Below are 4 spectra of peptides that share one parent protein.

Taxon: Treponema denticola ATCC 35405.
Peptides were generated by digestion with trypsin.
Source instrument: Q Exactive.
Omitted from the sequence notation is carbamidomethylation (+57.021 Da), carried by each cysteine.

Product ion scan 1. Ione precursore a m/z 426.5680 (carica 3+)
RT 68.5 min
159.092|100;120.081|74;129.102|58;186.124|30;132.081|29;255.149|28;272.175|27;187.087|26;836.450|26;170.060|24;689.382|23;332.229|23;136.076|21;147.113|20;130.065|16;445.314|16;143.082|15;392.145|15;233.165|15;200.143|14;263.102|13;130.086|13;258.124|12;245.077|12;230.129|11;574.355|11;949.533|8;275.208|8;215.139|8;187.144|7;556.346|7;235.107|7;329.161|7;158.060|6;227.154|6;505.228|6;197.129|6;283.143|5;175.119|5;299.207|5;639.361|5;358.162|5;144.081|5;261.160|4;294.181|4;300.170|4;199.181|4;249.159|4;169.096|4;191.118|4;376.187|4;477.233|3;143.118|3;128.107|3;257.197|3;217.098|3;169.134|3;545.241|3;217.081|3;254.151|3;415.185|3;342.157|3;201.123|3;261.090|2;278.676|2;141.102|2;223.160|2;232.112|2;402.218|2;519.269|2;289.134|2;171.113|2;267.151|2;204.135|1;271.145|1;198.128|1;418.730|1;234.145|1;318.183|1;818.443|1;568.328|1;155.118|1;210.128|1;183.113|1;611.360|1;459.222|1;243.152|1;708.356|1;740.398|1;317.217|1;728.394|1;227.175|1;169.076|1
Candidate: AAWLFDELGKK
Conf.: 0.99
Matched peaks:
* 147.113 = y_1
* 275.208 = y_2
* 332.229 = y_3
* 445.314 = y_4
* 223.160 = y_4++
* 574.355 = y_5
* 689.382 = y_6
* 836.450 = y_7
* 418.730 = y_7++
* 949.533 = y_8
* 143.082 = b_2
* 329.161 = b_3
* 129.102 = y_1-H2O
* 130.086 = y_1-NH3
* 257.197 = y_2-H2O
* 556.346 = y_5-H2O
* 278.676 = y_5-H2O++
* 818.443 = y_7-H2O
* 143.118 = internal-LG-CO
* 171.113 = internal-LG
* 186.124 = internal-GK
* 217.081 = internal-DE-CO
* 230.129 = internal-AW-CO
* 233.165 = internal-LF-CO
* 235.107 = internal-FD-CO
* 245.077 = internal-DE
* 258.124 = internal-AW
* 261.160 = internal-LF
* 263.102 = internal-FD
* 272.175 = internal-WL-CO
* 299.207 = internal-LGK
* 300.170 = internal-WL
* 358.162 = internal-DEL
* 376.187 = internal-LFD
* 392.145 = internal-FDE
* 415.185 = internal-DELG
* 505.228 = internal-LFDE
* 120.081 = Imm-F
* 159.092 = Imm-W

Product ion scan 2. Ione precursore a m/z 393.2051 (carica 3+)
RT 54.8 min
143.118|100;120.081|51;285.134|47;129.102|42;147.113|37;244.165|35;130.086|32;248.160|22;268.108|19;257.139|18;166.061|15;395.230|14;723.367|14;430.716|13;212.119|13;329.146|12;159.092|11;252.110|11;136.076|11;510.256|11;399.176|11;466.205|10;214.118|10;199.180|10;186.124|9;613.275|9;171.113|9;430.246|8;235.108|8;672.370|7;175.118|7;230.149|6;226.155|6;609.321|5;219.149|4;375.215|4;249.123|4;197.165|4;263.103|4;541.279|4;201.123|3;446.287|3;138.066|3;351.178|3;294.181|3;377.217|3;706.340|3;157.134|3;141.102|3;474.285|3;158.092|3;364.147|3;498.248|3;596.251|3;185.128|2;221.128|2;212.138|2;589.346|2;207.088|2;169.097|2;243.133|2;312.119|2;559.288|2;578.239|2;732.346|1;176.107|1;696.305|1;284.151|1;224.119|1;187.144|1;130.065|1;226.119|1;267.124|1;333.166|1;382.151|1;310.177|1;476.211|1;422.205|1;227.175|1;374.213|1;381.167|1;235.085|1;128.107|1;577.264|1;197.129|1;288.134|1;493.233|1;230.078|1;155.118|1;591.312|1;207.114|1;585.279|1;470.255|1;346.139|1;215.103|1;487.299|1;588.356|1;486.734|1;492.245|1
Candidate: GLFHNVDFTK
Conf.: 0.99
Matched peaks:
* 147.113 = y_1
* 248.160 = y_2
* 395.230 = y_3
* 510.256 = y_4
* 609.321 = y_5
* 723.367 = y_6
* 430.716 = y_7++
* 171.113 = b_2
* 129.102 = y_1-H2O
* 130.086 = y_1-NH3
* 230.149 = y_2-H2O
* 377.217 = y_3-H2O
* 492.245 = y_4-H2O
* 493.233 = y_4-NH3
* 591.312 = y_5-H2O
* 706.340 = y_6-NH3
* 422.205 = y_7-NH3++
* 143.118 = a_2
* 186.124 = internal-NV-CO
* 214.118 = internal-NV
* 215.103 = internal-VD
* 221.128 = internal-FT-CO
* 235.108 = internal-DF-CO
* 249.123 = internal-FT
* 252.110 = internal-HN
* 257.139 = internal-FH-CO
* 263.103 = internal-DF
* 285.134 = internal-FH
* 329.146 = internal-NVD
* 346.139 = internal-DFT-H2O
* 351.178 = internal-HNV
* 364.147 = internal-DFT
* 399.176 = internal-FHN
* 466.205 = internal-HNVD
* 476.211 = internal-NVDF
* 498.248 = internal-FHNV
* 120.081 = Imm-F

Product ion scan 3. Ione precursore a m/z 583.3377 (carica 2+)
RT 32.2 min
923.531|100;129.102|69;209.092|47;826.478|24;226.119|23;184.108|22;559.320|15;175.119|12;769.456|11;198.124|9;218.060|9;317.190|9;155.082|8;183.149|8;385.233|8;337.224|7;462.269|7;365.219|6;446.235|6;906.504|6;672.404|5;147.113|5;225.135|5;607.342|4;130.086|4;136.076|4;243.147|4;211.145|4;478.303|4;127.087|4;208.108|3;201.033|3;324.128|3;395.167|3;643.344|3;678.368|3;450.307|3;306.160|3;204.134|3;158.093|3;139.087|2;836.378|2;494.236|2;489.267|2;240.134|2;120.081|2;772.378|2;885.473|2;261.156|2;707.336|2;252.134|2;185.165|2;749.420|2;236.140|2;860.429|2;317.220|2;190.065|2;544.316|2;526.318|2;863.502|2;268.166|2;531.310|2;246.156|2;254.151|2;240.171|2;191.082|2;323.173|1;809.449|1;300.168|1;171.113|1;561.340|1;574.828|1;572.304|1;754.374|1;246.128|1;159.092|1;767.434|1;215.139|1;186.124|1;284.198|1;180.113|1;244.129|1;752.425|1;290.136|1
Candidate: NKPGPILEAAR
Conf.: 0.99
Matched peaks:
* 175.119 = y_1
* 246.156 = y_2
* 317.190 = y_3
* 446.235 = y_4
* 559.320 = y_5
* 672.404 = y_6
* 769.456 = y_7
* 385.233 = y_7++
* 826.478 = y_8
* 923.531 = y_9
* 462.269 = y_9++
* 526.318 = y_10++
* 243.147 = b_2
* 158.093 = y_1-NH3
* 300.168 = y_3-NH3
* 752.425 = y_7-NH3
* 809.449 = y_8-NH3
* 906.504 = y_9-NH3
* 225.135 = b_2-H2O
* 226.119 = b_2-NH3
* 323.173 = b_3-NH3
* 574.828 = precursor-NH3++
* 127.087 = internal-PG-CO
* 155.082 = internal-PG
* 183.149 = internal-PI-CO
* 211.145 = internal-PI
* 252.134 = internal-PGP
* 268.166 = internal-GPI
* 365.219 = internal-PGPI
* 478.303 = internal-PGPIL
* 607.342 = internal-PGPILE
Further peaks fit a co-eluting peptide: GCIEAM(+15.99)GDLGK, charge 2, m/z 583.76; its peaks: y_1 147.113, y_2 204.134, b_2 218.060, y_3 317.220, y_5 489.267, y_7 707.336, y_8 836.378

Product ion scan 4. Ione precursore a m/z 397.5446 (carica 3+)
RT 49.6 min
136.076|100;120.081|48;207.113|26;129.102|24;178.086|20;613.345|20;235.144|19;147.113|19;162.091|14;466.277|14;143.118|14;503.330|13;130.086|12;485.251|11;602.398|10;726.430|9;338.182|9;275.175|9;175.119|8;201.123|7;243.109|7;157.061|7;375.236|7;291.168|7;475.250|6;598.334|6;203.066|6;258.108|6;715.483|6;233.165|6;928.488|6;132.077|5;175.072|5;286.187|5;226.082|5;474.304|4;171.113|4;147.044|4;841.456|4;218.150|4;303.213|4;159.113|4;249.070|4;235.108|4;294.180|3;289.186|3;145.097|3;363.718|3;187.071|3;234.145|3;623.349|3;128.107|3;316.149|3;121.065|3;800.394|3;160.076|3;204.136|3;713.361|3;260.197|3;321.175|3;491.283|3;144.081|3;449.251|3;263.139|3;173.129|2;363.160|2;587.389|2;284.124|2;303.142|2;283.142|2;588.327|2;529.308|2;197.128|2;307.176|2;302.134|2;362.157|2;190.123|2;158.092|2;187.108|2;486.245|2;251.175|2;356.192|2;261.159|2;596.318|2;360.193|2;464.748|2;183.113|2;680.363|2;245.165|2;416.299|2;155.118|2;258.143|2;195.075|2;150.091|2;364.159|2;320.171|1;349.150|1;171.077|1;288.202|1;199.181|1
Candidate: YVSDLFYRK
Conf.: 0.99
Matched peaks:
* 147.113 = y_1
* 303.213 = y_2
* 466.277 = y_3
* 613.345 = y_4
* 307.176 = y_4++
* 726.430 = y_5
* 363.718 = y_5++
* 841.456 = y_6
* 928.488 = y_7
* 464.748 = y_7++
* 263.139 = b_2
* 129.102 = y_1-H2O
* 130.086 = y_1-NH3
* 286.187 = y_2-NH3
* 449.251 = y_3-NH3
* 596.318 = y_4-NH3
* 235.144 = a_2
* 159.113 = internal-VS-CO
* 175.072 = internal-SD-CO
* 187.108 = internal-VS
* 203.066 = internal-SD
* 233.165 = internal-LF-CO
* 261.159 = internal-LF
* 284.124 = internal-VSD-H2O
* 302.134 = internal-VSD
* 316.149 = internal-SDL
* 320.171 = internal-YR
* 120.081 = Imm-F
* 136.076 = Imm-Y
Further peaks fit a co-eluting peptide: SFNQLVSLRK, charge 3, m/z 397.90; its peaks: b_2 235.108, b_3 349.150, y_3 416.299, y_4 503.330, y_5 602.398, y_6 715.483

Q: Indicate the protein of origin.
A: DUF2225 domain-containing protein (TDE_2274, Q73KE4).

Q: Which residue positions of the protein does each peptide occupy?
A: GLFHNVDFTK (112-121), AAWLFDELGKK (159-169), YVSDLFYRK (177-185), NKPGPILEAAR (266-276).

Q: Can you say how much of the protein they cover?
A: 14%, that is 41 of 291 residues.